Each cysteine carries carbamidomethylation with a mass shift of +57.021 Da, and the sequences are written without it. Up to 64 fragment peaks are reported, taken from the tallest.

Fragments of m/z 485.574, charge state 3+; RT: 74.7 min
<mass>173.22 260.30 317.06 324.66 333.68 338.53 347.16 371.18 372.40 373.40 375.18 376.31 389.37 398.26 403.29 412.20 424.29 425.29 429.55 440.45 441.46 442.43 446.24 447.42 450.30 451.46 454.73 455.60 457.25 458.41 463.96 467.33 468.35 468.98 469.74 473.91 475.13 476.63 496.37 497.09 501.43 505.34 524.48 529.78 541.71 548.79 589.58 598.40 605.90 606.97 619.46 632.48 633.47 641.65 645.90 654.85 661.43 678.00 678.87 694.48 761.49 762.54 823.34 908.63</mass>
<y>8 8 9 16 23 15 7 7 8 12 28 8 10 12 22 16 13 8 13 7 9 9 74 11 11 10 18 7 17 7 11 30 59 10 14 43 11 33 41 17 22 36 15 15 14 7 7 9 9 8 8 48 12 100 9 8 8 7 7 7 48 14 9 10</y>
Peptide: unassigned
Measured neutral mass: 1453.700 Da

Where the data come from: The biological source of the sample is Mus musculus. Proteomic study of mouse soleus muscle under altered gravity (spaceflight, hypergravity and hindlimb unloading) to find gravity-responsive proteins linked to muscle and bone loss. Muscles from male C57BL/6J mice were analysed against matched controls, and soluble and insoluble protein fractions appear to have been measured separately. The digestion used trypsin. Instrument: LTQ Orbitrap Elite; fragmentation: CID. Fragment masses are of low resolution, good to about 0.5 m/z.